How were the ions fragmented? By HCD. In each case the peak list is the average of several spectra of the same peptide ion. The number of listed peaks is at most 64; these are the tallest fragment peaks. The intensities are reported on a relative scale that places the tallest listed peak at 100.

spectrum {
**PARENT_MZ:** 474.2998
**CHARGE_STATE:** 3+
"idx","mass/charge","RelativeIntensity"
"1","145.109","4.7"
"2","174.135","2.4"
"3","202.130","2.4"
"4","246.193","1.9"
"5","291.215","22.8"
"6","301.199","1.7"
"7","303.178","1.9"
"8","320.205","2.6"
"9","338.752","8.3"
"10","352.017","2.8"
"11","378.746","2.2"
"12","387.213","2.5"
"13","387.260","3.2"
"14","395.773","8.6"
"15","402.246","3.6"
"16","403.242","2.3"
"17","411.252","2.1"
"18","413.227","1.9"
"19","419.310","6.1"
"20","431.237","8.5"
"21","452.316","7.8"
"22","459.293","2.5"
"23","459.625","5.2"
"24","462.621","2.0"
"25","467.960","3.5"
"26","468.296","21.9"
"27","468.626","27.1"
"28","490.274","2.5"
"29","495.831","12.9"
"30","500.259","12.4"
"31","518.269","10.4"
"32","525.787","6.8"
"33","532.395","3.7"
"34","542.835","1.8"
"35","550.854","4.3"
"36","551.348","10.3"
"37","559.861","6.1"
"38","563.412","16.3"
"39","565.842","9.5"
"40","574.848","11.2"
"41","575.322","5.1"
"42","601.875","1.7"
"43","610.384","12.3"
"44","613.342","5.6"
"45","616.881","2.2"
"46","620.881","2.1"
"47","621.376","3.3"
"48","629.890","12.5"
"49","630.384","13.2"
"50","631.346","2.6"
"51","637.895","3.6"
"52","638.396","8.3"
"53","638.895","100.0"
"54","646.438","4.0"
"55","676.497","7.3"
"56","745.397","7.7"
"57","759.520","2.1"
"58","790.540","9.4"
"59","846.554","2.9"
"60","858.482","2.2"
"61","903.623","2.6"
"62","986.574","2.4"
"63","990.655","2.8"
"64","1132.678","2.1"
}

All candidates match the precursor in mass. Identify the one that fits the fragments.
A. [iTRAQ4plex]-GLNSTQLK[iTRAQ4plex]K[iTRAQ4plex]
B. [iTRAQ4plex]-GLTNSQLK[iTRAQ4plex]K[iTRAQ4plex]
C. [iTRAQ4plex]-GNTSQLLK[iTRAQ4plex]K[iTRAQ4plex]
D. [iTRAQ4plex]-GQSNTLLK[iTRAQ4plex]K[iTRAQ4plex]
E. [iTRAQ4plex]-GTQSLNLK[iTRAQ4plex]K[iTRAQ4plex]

E
The number of matched b and y ions is 9 for A, 9 for B, 9 for C, 9 for D and 19 for E.

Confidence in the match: very strong
Annotation: 145.109 whole tag, 174.135 a1, 202.130 b1, 291.215 y1, 303.178 b2, 338.752 y3 2+, 387.260 y4-NH3 2+, 395.773 y4 2+, 403.242 a3, 413.227 b3-H2O, 431.237 b3, 452.316 y5 2+, 468.296 prec-H2O 3+, 468.626 prec-NH3 3+, 490.274 a4, 495.831 y6 2+, 500.259 b4-H2O, 518.269 b4, 550.854 y7-H2O 2+, 551.348 y7-NH3 2+, 559.861 y7 2+, 563.412 y2, 565.842 b8 2+, 601.875 y8-NH3 2+, 610.384 y8 2+, 613.342 b5-H2O, 676.497 y3, 745.397 b6, 790.540 y4, 858.482 b7, 903.623 y5, 990.655 y6